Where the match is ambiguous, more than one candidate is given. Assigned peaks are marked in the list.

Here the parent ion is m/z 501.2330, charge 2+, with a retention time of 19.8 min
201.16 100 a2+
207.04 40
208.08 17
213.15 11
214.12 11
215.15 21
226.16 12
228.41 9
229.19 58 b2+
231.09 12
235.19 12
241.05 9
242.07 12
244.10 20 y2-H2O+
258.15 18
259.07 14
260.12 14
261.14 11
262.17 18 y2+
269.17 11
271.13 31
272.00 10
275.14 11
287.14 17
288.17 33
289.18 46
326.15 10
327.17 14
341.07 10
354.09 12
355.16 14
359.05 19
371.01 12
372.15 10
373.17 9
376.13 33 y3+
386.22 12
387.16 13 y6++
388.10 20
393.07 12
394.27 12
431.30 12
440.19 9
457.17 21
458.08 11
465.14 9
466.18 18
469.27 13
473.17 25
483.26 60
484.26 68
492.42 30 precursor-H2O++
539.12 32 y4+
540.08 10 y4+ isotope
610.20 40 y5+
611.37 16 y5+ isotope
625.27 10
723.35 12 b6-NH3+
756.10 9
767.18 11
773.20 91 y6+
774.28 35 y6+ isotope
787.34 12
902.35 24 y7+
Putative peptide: VEYAYNDK
Confidence in the match: 99%
Modifications: none | Formula: C45H64N10O16 | Calculated mass: 1000.4502 Da | Share of listed intensity explained: 39% | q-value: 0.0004 | Protein match: DNA gyrase subunit B (gyrB, P05652) | Organism: Bacillus subtilis | Measured neutral mass: 1000.451 Da

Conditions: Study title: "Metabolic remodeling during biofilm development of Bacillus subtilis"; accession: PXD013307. Derived from Bacillus subtilis subsp. subtilis NCIB 3610 = ATCC 6051 = DSM 10. Experimental condition: strain: NCIB 3610; material: pellicle biofilm cells; time: 28 h. The protease here was trypsin. Fragmentation by HCD. Fragment m/z values are accurate only to about 0.5.